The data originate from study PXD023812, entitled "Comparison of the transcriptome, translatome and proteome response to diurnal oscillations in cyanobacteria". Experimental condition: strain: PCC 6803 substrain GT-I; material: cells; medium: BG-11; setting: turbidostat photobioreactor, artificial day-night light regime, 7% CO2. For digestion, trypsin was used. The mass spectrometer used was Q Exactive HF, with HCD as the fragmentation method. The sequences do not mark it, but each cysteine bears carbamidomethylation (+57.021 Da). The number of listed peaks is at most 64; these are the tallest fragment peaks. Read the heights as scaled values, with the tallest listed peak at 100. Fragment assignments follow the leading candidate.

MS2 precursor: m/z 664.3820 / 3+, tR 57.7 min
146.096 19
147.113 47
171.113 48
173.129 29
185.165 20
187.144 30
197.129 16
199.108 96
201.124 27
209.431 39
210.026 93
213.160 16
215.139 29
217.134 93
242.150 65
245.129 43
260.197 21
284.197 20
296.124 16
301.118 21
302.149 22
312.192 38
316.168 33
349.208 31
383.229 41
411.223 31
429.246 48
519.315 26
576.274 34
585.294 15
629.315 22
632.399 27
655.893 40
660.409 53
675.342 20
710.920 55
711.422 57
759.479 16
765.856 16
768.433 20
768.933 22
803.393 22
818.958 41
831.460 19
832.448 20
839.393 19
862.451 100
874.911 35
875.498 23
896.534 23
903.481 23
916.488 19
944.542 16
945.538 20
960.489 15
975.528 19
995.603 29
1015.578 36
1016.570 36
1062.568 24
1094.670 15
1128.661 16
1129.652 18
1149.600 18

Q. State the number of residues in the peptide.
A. 19 residues.

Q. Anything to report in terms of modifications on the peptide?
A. No.

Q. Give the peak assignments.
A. 242.15 b3 | 711.42 y13^2+ 13C | 710.92 y13^2+ | 660.41 y6 | 147.11 y1 | 818.96 y15^2+ | 995.60 y9 | 896.53 y8 | 875.50 y16^2+ | 768.93 y14^2+ 13C | 768.43 y14^2+ | 759.48 y7 | 1094.67 y10

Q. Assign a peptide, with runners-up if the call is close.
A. AGILTDPTQVVHVPFGLVK, probability 99%

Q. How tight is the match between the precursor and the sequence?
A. m/z calculated: 664.3823. Resulting error: -0.5 ppm.